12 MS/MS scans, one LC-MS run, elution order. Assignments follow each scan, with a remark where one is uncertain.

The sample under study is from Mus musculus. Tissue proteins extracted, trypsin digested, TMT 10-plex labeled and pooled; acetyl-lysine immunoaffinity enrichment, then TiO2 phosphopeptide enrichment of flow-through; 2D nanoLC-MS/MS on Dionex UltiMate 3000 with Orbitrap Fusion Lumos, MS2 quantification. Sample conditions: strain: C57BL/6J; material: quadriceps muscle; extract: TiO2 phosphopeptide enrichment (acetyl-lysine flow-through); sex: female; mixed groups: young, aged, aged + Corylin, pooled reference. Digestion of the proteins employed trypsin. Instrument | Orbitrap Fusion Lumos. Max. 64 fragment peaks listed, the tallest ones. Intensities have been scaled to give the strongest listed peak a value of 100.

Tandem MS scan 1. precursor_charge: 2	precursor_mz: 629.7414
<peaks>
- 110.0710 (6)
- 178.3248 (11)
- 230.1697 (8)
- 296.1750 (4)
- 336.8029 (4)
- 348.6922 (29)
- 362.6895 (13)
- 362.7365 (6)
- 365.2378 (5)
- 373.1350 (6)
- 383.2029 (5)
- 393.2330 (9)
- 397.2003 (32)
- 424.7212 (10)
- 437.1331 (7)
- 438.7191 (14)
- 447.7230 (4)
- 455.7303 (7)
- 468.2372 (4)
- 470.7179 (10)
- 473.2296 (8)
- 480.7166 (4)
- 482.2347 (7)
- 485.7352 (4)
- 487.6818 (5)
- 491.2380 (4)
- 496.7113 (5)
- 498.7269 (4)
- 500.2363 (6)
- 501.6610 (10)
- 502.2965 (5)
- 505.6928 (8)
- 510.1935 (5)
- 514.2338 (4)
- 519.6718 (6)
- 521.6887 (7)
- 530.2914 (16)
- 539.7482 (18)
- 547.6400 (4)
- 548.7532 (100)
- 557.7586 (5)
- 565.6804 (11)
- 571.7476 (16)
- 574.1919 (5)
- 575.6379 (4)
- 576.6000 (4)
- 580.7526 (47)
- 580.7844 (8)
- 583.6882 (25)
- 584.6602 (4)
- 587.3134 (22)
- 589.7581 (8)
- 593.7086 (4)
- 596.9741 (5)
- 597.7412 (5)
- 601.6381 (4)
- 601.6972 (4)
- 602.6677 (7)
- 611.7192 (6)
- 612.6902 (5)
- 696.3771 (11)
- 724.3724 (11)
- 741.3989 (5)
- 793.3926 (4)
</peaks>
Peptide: (tmt)-YHGHS(ph)M(ox)SD
Confidence in the match: 0.98
Mods: a TMT 6/10/11-plex tag on the N-terminus, phosphorylation on S5 and oxidation on M6
Matched intensity: 34%
Residues the ladder does not order: S5-D8
Identified fragments:
580.75,prec-98^2
397.20,b5-98^2
587.31,b3
530.29,b2
362.69,b4^2
724.37,b4
696.38,a4
470.72,b6-98^2
393.23,b1
230.17,tag ion
437.13,y4-98
110.07,H immonium
502.30,a2
365.24,a1
574.19,y5-98
597.74,prec-64^2
793.39,b5-98
514.23,b7-98^2

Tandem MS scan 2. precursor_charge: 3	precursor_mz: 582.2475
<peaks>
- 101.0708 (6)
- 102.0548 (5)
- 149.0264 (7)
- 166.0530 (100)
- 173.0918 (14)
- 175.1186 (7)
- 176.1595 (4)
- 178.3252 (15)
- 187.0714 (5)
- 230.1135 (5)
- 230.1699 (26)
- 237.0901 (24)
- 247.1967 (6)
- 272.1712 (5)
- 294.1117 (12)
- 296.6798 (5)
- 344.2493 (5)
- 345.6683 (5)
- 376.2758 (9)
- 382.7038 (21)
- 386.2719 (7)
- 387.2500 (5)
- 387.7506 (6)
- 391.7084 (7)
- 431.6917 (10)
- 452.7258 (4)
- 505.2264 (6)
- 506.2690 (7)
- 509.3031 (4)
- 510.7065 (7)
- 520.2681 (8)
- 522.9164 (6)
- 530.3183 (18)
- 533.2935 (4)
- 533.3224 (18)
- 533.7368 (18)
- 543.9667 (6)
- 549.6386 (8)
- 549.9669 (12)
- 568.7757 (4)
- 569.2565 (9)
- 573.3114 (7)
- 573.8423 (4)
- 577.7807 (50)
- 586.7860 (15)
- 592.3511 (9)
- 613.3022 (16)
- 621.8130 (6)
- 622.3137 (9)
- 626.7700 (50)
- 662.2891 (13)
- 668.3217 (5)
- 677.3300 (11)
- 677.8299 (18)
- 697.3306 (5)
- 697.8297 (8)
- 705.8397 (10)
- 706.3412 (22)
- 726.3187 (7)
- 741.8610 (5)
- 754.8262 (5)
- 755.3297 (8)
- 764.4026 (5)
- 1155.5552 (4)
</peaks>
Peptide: (tmt)-RHS(ph)GDFGADAQGAM(ox)
Confidence in the match: 0.99
Mods: a TMT 6/10/11-plex tag on the N-terminus, phosphorylation on S3 and oxidation on M14
Matched intensity: 65%
Residues the ladder does not order: H2-S3, G4-D5
Identified fragments:
166.05,y1
626.77,b9^2
577.78,b9-98^2
230.17,tag ion
237.09,y2
382.70,b5-98^2
533.74,b7^2
677.83,b11-98^2 iso1
613.30,b10-98^2
173.09,y2-64
662.29,b10^2
294.11,y3
677.33,b11-98^2
705.84,b12-98^2
431.69,b5^2
569.26,b8^2
592.35,b3-98
755.33,b12^2 iso1
520.27,b8-98^2
386.27,b1
726.32,b11^2
505.23,b6^2
101.07,Q immonium
764.40,b5-98
754.83,b12^2
230.11,y3-64
187.07,internal AD
102.05,y1-64
296.68,b3-98^2
345.67,b3^2

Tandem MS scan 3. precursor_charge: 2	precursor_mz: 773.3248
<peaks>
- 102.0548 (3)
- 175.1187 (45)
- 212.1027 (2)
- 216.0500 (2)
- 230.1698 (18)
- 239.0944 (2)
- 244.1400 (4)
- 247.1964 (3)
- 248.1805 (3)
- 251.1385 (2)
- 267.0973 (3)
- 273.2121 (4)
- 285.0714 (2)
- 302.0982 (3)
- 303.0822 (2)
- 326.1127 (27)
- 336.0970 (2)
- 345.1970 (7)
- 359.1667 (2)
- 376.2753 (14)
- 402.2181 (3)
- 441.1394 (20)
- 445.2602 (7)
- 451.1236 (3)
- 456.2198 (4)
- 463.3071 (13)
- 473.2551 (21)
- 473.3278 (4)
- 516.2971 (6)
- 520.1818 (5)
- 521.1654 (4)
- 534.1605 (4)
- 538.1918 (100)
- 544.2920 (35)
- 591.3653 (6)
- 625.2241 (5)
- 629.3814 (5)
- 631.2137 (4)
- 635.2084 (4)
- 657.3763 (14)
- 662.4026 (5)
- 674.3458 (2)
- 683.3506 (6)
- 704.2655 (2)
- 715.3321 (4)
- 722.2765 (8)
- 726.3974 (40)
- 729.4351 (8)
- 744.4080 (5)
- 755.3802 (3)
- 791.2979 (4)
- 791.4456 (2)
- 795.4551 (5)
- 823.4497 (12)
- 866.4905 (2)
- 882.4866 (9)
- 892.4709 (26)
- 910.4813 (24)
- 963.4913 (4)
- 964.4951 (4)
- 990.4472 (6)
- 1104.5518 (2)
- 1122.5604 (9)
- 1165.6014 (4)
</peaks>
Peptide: (tmt)-DGAALSPS(ph)PDC(mmts)R via the M+2 peak
Confidence in the match: 0.65
Other candidates: (tmt)-DGAALS(ph)PSPDC(mmts)R via the M+2 peak [0.25]
The doubt is over which residue is modified.
Identified fragments under the best match:
175.12,y1
726.40,b6-18
544.29,b4
910.48,b8-98
473.26,b3
230.17,tag ion
657.38,b5
823.45,b7-18
1122.56,b10-98
445.26,a3
345.20,b1
516.30,a4
990.45,b8-18
629.38,a5
744.41,b6
402.22,b2

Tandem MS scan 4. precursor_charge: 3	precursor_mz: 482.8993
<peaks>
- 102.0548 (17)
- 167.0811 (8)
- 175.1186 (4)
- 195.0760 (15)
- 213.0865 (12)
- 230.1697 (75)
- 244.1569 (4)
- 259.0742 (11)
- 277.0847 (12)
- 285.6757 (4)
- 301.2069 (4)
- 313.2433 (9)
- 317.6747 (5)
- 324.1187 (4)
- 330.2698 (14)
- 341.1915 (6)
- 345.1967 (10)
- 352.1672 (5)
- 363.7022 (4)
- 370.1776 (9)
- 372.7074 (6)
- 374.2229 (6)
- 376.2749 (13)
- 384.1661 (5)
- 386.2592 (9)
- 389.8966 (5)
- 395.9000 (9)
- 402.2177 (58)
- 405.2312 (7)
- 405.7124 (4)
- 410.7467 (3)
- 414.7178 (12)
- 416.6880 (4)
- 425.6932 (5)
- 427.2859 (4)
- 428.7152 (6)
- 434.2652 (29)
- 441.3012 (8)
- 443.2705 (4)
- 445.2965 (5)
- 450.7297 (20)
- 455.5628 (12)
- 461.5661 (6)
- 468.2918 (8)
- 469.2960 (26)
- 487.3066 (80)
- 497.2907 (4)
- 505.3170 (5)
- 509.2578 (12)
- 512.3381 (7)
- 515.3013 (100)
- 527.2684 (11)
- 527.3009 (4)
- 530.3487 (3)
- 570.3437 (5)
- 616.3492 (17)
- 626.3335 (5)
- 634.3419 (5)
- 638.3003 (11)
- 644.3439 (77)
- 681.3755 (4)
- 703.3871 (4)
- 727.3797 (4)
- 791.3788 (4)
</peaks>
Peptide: (tmt)-DGLEM(ox)EK(tmt)C(triox)
Confidence in the match: 0.90
Mods: a TMT 6/10/11-plex tag on the N-terminus, oxidation on M5, a TMT 6/10/11-plex tag on K7 and trioxidation on C8
Matched intensity: 61%
Residues the ladder does not order: K7-C8
Identified fragments:
515.30,b3
487.31,a3
644.34,b4
230.17,tag ion
402.22,b2
616.35,a4
102.05,E immonium
509.26,y2-18
277.08,internal EM(ox)
527.27,y2
259.07,internal EM(ox)-18
638.30,y3-18
345.20,b1
374.22,a2
461.57,prec-64^3
626.33,b4-18
634.34,internal M(ox)EK(tmt)
497.29,b3-18
727.38,b5-64
791.38,b5

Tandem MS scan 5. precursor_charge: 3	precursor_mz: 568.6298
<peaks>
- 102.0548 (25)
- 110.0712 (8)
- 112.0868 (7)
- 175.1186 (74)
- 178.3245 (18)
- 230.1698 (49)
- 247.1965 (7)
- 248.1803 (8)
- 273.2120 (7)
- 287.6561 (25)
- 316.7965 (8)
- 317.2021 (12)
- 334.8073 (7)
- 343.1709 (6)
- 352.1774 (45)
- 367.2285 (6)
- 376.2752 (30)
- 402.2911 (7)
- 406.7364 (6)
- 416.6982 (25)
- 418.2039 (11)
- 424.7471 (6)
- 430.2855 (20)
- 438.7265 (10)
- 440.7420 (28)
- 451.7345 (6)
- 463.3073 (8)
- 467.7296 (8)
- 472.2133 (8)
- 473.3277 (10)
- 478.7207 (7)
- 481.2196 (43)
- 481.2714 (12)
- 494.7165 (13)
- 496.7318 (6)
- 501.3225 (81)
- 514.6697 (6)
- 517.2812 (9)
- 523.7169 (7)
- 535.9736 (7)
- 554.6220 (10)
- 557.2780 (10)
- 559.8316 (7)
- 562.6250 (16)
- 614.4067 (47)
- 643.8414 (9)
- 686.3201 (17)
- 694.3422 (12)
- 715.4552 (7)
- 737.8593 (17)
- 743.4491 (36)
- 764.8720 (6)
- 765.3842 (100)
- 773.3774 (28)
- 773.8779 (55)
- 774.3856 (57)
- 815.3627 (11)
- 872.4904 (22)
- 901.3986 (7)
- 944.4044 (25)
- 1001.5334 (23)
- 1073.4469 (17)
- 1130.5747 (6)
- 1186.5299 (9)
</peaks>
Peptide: (tmt)-SLALEEEQ(deam)RQDR
Confidence in the match: 0.99
Mods: a TMT 6/10/11-plex tag on the N-terminus and deamidation on Q8
Matched intensity: 66%
Residues the ladder does not order: Q10-D11
Identified fragments:
765.38,b11^2
501.32,b3
175.12,y1
230.17,tag ion
614.41,b4
352.18,y5^2
481.22,y7^2
743.45,b5
944.40,y7-17
102.05,E immonium
287.66,y4^2
416.70,y6^2
1001.53,b7
872.49,b6
430.29,b2
1073.45,y8-17
686.32,y5-17
562.63,prec-18^3
317.20,b1
694.34,y11^2
418.20,y3
815.36,y6-17
557.28,y4-17
473.33,a3
1186.53,y9-17
643.84,b9^2
472.21,y7-18^2
402.29,a2
112.09,R-17 immonium
715.46,a5
1130.57,b8
343.17,y5-18^2

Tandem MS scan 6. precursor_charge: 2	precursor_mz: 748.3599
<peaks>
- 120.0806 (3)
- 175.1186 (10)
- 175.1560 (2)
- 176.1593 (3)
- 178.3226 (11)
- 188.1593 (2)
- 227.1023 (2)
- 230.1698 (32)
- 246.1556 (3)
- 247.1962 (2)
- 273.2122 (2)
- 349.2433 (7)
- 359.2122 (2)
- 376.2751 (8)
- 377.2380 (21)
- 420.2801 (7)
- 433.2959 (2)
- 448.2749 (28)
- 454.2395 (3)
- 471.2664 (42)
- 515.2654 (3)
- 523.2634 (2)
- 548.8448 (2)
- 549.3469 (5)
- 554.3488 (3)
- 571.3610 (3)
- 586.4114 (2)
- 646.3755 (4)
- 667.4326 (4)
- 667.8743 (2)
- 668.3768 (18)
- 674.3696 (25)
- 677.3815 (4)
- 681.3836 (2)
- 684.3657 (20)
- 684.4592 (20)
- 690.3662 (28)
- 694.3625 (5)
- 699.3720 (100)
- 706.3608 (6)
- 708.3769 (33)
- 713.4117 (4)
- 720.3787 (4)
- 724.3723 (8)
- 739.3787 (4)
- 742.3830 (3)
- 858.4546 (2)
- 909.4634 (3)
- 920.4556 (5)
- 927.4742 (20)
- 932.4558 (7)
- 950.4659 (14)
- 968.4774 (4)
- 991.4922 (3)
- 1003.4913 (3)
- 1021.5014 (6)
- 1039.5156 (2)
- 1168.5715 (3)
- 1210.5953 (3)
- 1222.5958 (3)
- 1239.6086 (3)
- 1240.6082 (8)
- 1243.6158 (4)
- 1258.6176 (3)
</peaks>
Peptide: (tmt)-FAPEPSS(ph)PGAAR
Confidence in the match: 0.98
Mods: a TMT 6/10/11-plex tag on the N-terminus and phosphorylation on S7
Matched intensity: 56%
Residues the ladder does not order: P3-E4, P5-S6, P8-A10
Identified fragments:
699.37,prec-98^2
471.27,y5
230.17,tag ion
448.27,b2
674.37,b4
377.24,b1
927.47,b7-98
950.47,y10-98
175.12,y1
724.37,y8-98
349.24,a1
420.28,a2
1021.50,y11-98
646.38,a4
246.16,y2
454.24,y5-17
120.08,F immonium
227.10,internal PE
858.45,b6

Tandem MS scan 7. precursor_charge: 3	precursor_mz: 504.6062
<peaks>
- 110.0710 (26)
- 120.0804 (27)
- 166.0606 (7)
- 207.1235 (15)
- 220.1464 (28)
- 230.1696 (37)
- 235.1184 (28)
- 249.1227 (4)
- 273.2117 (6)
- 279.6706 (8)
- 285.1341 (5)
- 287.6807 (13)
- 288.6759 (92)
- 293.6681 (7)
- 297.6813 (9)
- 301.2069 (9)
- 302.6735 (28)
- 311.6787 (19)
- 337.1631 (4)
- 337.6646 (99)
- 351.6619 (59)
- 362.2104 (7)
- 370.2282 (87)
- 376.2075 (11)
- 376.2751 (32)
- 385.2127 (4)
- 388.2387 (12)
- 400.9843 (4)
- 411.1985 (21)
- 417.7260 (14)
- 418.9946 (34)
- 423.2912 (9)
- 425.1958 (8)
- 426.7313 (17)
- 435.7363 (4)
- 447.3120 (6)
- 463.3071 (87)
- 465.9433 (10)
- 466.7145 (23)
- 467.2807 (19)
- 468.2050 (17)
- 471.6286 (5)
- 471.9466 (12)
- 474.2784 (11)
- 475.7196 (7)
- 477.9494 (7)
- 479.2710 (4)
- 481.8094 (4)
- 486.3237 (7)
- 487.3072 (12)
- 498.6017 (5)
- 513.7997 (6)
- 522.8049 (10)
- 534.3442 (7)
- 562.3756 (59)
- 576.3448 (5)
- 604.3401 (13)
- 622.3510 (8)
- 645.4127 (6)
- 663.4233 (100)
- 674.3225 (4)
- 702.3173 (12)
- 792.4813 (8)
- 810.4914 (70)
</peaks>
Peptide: (tmt)-AS(ph)PHFTVSK(tmt)
Confidence in the match: 0.99
Mods: a TMT 6/10/11-plex tag on the N-terminus, phosphorylation on S2 and a TMT 6/10/11-plex tag on K9
Matched intensity: 65%
Residues the ladder does not order: none
Identified fragments:
663.42,y4
463.31,y2
370.23,b2-98
810.49,y5
562.38,y3
351.66,b4^2
230.17,tag ion
376.28,y1
235.12,internal PH
302.67,b4-98^2
120.08,F immonium
110.07,H immonium
466.71,b6-18^2
467.28,b3-98
468.21,b2
426.73,b6-98^2
207.12,internal PH-28
604.34,b4-98
471.95,prec-98^3
702.32,b4
474.28,y6^2
376.21,b5-98^2
522.80,y7^2
301.21,b1
425.20,b5^2
792.48,y5-18
475.72,b6^2
513.80,y7-18^2
273.21,a1
645.41,y4-18
285.13,internal HF
498.60,prec-18^3
249.12,internal FT
674.32,a4

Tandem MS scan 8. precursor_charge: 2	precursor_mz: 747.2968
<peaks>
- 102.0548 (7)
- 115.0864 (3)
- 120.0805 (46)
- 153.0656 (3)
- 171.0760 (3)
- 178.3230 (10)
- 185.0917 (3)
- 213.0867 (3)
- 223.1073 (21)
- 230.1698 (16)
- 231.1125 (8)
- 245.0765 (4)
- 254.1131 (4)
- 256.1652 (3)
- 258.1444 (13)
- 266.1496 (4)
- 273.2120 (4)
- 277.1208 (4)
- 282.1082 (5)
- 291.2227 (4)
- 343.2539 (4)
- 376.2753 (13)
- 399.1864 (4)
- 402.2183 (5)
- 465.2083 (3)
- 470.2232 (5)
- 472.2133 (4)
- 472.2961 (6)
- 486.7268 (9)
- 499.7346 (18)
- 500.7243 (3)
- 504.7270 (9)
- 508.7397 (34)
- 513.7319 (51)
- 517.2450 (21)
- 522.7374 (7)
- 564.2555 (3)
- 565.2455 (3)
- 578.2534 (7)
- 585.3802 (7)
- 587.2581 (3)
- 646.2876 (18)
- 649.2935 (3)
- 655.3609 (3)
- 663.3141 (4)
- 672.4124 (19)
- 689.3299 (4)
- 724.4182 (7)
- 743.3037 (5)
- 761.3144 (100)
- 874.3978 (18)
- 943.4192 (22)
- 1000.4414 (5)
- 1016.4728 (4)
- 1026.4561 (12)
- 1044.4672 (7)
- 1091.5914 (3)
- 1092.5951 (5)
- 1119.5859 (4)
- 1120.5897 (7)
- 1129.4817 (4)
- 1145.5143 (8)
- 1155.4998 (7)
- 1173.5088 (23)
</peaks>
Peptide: (tmt)-GDDEDIS(ph)TEFG
Confidence in the match: 0.95
Mods: a TMT 6/10/11-plex tag on the N-terminus and phosphorylation on S7
Matched intensity: 46%
Residues the ladder does not order: G1-D2, S7-E9, F10-G11
Identified fragments:
761.31,b5
120.08,F immonium
1173.51,b9-98
943.42,b7-98
223.11,y2
517.25,b3
874.40,b6
646.29,b4
230.17,tag ion
1044.47,b8-98
102.05,E immonium
743.30,b5-18
402.22,b2
245.08,internal DE

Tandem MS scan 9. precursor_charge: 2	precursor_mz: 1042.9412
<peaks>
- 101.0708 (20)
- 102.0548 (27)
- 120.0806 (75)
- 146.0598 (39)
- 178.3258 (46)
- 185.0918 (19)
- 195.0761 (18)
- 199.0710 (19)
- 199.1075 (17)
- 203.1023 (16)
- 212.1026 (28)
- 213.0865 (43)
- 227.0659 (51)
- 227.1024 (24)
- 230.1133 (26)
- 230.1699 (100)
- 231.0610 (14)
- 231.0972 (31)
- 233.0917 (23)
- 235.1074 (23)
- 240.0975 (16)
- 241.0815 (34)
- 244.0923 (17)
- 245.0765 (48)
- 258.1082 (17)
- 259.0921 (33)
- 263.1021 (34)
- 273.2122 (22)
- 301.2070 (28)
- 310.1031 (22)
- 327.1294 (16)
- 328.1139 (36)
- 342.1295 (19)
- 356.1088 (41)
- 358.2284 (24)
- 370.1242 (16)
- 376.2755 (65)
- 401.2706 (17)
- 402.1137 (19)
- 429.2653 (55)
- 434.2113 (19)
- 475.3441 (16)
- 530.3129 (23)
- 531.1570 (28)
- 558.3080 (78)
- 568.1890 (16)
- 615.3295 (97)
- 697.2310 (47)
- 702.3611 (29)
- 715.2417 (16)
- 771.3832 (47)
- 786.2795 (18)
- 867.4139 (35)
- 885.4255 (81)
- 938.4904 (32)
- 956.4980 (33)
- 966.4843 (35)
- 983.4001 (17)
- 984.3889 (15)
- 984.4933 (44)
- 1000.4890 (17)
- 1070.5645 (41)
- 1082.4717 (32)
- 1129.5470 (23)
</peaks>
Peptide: (tmt)-AGAEGSS(ph)NVFSMFDQTQ
Confidence in the match: 0.60
Identified fragments:
230.17,tag ion
615.33,b5
885.43,b8-98
558.31,b4
120.08,F immonium
429.27,b3
771.38,b7-98
984.49,b9-98
1082.47,b9
231.10,y2-17
702.36,b6
301.21,b1
102.05,E immonium
230.11,y2-18
358.23,b2
530.31,a4
273.21,a1
101.07,Q immonium
258.11,internal GAE
401.27,a3
983.40,b8
240.10,internal GAE-18

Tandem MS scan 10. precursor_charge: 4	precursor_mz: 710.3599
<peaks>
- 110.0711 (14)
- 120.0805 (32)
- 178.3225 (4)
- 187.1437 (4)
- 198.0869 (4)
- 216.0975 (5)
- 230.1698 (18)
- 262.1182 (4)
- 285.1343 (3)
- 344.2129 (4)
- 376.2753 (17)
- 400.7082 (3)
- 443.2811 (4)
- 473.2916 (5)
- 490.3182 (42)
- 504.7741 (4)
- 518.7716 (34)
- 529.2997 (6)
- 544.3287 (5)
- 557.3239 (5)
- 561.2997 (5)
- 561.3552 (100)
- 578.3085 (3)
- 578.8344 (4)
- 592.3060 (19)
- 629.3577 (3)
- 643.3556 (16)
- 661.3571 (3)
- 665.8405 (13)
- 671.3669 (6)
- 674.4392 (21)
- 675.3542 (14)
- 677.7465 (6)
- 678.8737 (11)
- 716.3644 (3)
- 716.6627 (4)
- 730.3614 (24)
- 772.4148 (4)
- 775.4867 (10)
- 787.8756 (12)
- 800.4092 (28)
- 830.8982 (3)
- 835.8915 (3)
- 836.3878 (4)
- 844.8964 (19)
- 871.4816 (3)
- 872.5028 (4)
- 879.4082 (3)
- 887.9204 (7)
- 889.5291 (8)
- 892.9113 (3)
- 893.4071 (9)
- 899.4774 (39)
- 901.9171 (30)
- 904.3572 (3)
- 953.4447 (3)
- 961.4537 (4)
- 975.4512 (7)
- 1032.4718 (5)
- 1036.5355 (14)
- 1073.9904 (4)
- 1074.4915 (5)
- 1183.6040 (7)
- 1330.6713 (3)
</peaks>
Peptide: (tmt)-NVNNEVHFFEN(deam)NNFNTIANK(tmt)
Confidence in the match: 0.80
Other candidates: (tmt)-NVNNEVHFFENN(deam)NFNTIANK(tmt) [0.15]
The doubt is over which residue is modified.
Identified fragments under the best match:
561.36,y3
490.32,y2
899.48,b6
518.77,b7^2
120.08,F immonium
901.92,b13^2
800.41,b5
730.36,b10^2
674.44,y4
844.90,b12^2
592.31,b8^2
230.17,tag ion
376.28,y1
1036.54,b7
110.07,H immonium
665.84,b9^2
787.88,b11^2
775.49,y5
893.41,b13-17^2
889.53,y6
1183.60,b8
975.45,b14^2
671.37,b4
1074.49,b16-17^2
216.10,internal NT
544.33,y3-17
473.29,y2-17
1032.47,b15^2
557.32,b3
443.28,b2
772.41,a5
872.50,y6-17
198.09,internal NT-18
836.39,b12-17^2
344.21,b1
262.12,internal NF
1073.99,b16-18^2
871.48,a6
892.91,b13-18^2
285.13,internal HF
835.89,b12-18^2
1330.67,b9

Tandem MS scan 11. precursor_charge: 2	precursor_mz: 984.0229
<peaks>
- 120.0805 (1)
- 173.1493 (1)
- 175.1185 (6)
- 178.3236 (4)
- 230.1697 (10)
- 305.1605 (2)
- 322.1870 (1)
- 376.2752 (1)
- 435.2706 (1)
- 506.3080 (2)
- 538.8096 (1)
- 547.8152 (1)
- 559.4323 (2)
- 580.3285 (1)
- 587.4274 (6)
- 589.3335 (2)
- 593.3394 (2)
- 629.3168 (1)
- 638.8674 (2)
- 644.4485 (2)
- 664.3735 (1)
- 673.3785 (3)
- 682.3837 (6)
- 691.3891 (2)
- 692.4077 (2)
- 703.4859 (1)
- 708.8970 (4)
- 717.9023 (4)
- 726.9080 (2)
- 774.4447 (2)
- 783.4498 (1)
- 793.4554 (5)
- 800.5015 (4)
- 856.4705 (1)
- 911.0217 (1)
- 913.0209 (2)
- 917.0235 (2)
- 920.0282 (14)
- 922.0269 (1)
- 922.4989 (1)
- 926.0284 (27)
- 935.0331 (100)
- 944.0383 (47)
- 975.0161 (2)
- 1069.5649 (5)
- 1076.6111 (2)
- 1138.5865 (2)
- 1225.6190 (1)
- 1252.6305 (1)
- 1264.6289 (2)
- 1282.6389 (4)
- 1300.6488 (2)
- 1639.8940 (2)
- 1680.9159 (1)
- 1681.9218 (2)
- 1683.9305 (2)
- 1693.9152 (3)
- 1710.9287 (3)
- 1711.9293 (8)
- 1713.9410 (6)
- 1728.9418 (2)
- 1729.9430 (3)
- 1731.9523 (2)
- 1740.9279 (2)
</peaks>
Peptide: (tmt)-K(tmt)GSSFQ(deam)T(ph)VSALFR
Confidence in the match: 0.90
Mods: a TMT 6/10/11-plex tag on the N-terminus, a TMT 6/10/11-plex tag on K1, deamidation on Q6 and phosphorylation on T7
Matched intensity: 51%
Residues the ladder does not order: S3-Q6
Identified fragments:
935.03,prec-98^2
230.17,tag ion
175.12,y1
587.43,b1
682.38,b9-98^2
717.90,b10-98^2
800.50,b4-18
1282.64,y12-98
559.43,a1
638.87,b8-98^2
593.34,y5
305.16,y2-17
644.45,b2
975.02,prec-18^2
589.33,b7-98^2
1138.59,y10-98
774.44,b11-98^2
1076.61,b6-18
692.41,y6
506.31,y4
1225.62,y11-98
435.27,y3
322.19,y2
629.32,b7-18^2
703.49,a3
547.82,b6^2
120.08,F immonium
538.81,b6-18^2

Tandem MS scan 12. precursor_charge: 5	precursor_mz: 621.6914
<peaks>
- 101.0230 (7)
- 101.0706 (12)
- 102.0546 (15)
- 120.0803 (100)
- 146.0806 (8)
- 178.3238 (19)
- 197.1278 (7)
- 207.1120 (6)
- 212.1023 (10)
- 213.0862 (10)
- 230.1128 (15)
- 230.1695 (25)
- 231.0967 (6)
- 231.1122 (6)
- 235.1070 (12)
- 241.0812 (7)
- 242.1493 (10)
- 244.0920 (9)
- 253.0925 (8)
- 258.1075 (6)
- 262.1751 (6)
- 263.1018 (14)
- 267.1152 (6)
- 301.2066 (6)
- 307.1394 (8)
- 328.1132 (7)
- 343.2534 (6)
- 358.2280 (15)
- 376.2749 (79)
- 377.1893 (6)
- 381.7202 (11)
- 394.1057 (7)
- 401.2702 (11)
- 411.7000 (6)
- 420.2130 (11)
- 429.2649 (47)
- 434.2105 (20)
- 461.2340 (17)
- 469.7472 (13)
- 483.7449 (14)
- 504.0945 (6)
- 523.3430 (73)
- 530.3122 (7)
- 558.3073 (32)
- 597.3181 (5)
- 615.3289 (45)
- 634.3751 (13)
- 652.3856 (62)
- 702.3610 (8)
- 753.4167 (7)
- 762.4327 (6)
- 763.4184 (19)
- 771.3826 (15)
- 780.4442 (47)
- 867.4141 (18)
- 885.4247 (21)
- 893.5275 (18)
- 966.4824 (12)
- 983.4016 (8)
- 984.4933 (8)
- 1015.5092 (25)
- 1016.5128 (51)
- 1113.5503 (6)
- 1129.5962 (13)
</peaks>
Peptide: (tmt)-AGAEGSS(ph)NVFSM(ox)FDQTQIQEFK(tmt)E
Confidence in the match: 0.75
Other candidates: (tmt)-AGAEGS(ph)SNVFSM(ox)FDQTQIQEFK(tmt)E [0.05]; (tmt)-AGAEGSS(ph)NVFSM(ox)FDQTQIEQFK(tmt)E [0.05]
Identified fragments under the best match:
120.08,F immonium
652.39,y3
429.26,b3
615.33,b5
558.31,b4
230.17,tag ion
885.42,b8-98
763.42,y4-18
358.23,b2
102.05,E immonium
771.38,b7-98
634.38,y3-18
101.07,Q immonium
401.27,a3
702.36,b6
984.49,b9-98
983.40,b8
530.31,a4
301.21,b1
258.11,internal GAE
762.43,internal QEFK(tmt)
597.32,b5-18